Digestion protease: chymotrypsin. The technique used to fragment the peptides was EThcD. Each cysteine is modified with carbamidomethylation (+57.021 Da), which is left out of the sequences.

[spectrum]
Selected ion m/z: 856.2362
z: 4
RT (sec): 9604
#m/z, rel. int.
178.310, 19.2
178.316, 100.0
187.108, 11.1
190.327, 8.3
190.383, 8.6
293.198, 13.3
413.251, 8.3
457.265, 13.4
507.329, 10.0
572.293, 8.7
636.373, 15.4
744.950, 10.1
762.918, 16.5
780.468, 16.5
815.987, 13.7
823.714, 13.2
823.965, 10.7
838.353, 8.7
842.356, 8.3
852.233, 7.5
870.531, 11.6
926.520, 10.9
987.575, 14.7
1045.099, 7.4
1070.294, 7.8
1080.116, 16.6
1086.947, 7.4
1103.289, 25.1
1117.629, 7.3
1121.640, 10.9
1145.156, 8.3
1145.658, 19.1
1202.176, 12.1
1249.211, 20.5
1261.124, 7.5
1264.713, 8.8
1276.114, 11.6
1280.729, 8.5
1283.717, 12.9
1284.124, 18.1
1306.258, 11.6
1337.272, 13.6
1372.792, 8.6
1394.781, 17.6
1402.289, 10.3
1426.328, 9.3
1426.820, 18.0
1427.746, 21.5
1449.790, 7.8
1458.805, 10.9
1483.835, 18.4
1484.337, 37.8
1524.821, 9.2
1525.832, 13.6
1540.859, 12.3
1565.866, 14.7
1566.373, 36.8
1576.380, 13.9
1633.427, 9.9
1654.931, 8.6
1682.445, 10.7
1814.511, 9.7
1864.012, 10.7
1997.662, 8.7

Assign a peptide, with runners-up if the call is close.
FKTIEDLRNKIIAATIENAQPILQIDNARL
Reliability: secure

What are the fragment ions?
293.20 [c2]; 457.27 [z4]; 507.33 [c4]; 572.29 [z5]; 636.37 [c5]; 744.95 [c12++]; 780.47 [c13++]; 815.99 [c14++]; 926.52 [z8]; 987.58 [c17++]; 1080.12 [c19++]; 1086.95 [z29+++]; 1103.29 [c29+++]; 1145.16 [z21++]; 1145.66 [z21++ isotope]; 1202.18 [z22++]; 1249.21 [c22++]; 1264.71 [z11]; 1280.73 [y11]; 1402.29 [y25++]; 1426.33 [c25++]; 1426.82 [c25++ isotope]; 1449.79 [z13]; 1458.81 [z26++]; 1483.84 [c26++]; 1484.34 [c26++ isotope]; 1540.86 [c27++]; 1565.87 [z28++]; 1566.37 [z28++ isotope]; 1576.38 [c28++]; 1864.01 [z17]

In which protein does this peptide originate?
Keratin, type I cytoskeletal 16 (KRT16, P08779), residues 168 to 197.

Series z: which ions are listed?
z4, z5, z8, z11, z13, z17, z21, z22, z26, z28 and z29.

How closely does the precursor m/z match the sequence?
We calculate m/z 856.2346, so the error is +1.9 ppm.